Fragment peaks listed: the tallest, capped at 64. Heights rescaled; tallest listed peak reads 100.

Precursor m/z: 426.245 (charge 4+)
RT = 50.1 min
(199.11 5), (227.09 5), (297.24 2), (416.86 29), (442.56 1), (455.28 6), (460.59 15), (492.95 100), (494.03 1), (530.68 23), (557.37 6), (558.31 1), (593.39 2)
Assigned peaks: y8^2+ (460.59), y11^3+ +GRD (416.86), y13^3+ +LD (492.95), y14^3+ +L (530.68), b2 +IL (227.09), b4 +LD (455.28), a2 (199.11)
Candidates:
1. ILLDGRDVKVPGYEK (fairly high, 90%)
Molecular formula: C77H128N20O23 | Cleavages seen: 4 of 14 | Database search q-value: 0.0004 | Observed mass: 1700.951 Da

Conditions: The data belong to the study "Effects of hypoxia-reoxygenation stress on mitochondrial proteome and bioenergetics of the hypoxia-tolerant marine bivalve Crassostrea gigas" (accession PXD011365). The sample originates from Magallana gigas. Sample details: material: gill mitochondria. Proteolysis was carried out with trypsin. Fragmentation was done with CID. Low-resolution MS/MS; allow 0.5 m/z on fragment masses.